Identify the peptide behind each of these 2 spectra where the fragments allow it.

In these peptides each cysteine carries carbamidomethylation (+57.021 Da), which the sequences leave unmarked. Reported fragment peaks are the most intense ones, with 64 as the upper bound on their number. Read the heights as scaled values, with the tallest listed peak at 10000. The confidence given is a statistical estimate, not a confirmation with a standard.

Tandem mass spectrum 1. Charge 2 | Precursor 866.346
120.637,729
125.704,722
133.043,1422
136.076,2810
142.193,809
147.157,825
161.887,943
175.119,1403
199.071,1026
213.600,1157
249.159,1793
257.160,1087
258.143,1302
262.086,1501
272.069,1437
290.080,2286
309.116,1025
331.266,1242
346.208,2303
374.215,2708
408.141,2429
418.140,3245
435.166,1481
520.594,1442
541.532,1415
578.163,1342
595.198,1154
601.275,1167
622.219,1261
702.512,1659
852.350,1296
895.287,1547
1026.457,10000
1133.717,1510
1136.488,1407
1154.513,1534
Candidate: CEQCQPGYYGDAQR - 90%
Molecular formula: C70H102N22O26S2
Matched intensity: 48%
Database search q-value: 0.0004
Protein: Basement membrane-specific heparan sulfate proteoglycan core protein (HSPG2, P98160)
Protein's organism: Homo sapiens
Peak identities: [(133.043, "a1"), (136.076, "Imm-Y"), (175.119, "y1"), (262.086, "a2"), (272.069, "b2-H2O"), (290.080, "b2"), (374.215, "y3"), (418.140, "b3"), (578.163, "b4"), (1026.457, "y9"), (1154.513, "y10")]

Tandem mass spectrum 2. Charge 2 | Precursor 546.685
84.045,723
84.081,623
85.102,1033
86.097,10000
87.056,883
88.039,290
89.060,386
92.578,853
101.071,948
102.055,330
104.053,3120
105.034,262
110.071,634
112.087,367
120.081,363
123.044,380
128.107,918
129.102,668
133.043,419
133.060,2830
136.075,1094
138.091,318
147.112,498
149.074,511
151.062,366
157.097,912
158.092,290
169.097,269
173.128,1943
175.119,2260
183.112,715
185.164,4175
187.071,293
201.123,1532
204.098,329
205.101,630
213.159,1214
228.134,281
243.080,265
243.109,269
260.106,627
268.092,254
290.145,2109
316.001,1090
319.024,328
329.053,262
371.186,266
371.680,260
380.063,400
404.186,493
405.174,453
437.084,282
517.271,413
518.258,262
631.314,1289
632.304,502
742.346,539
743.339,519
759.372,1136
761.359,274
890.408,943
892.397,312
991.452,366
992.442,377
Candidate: unknown

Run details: Derived from Homo sapiens. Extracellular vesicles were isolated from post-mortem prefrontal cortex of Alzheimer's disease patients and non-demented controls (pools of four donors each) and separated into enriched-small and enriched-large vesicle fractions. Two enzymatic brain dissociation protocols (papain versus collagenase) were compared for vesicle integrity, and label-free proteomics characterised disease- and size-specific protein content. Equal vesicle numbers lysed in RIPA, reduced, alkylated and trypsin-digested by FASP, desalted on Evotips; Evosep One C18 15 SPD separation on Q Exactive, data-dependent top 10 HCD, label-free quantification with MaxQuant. Recorded for this sample: material: brain-derived extracellular vesicles (prefrontal cortex, post-mortem); clinical group: non-demented control; extract: enriched-small extracellular vesicles; brain dissociation enzyme: collagenase. Proteolysis was carried out with trypsin. Tandem mass spectra were obtained on Q Exactive by means of HCD fragmentation.